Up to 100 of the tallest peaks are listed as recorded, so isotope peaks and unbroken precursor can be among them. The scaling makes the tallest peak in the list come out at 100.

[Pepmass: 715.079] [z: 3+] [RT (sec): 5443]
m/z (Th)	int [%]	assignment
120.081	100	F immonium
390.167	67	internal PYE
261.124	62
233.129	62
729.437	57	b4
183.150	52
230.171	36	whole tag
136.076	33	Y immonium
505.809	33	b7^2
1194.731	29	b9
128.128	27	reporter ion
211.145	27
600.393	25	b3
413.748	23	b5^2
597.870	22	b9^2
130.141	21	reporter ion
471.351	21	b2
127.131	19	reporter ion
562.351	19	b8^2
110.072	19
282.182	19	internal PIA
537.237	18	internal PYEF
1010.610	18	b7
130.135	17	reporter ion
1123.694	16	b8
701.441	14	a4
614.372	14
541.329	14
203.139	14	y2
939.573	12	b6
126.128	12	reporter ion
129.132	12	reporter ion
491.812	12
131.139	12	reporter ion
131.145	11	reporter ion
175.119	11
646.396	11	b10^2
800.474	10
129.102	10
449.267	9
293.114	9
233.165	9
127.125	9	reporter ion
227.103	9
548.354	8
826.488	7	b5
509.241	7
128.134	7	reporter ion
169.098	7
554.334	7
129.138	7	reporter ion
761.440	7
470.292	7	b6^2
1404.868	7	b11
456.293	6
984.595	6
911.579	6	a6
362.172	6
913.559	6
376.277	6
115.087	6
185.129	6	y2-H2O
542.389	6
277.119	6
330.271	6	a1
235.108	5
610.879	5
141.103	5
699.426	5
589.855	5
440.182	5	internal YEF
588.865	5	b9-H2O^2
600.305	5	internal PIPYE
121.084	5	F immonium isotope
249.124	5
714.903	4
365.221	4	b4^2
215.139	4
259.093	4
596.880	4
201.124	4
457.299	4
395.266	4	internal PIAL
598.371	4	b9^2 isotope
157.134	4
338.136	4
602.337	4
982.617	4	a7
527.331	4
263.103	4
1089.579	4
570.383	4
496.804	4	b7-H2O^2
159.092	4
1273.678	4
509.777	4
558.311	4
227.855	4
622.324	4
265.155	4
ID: K(+229.16)LEEPIALAPIPYEFIA
Confidence: 95%
Other candidates: n/a
PTMs: a TMT 6/10/11-plex tag on K1; Molecular formula: C101[13C]4H164N19[15N]O27; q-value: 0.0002; Protein match: Large ribosomal subunit protein eL21 (RpL21, Q9V9M7); Taxon: Drosophila melanogaster

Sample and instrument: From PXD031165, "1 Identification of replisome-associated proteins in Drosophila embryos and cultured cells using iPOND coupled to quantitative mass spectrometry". Species sampled: Drosophila melanogaster. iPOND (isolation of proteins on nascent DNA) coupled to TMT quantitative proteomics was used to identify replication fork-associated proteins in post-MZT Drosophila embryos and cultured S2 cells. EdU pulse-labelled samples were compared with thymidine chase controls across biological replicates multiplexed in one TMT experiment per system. Digestion of the proteins employed trypsin. Which fragmentation method? HCD.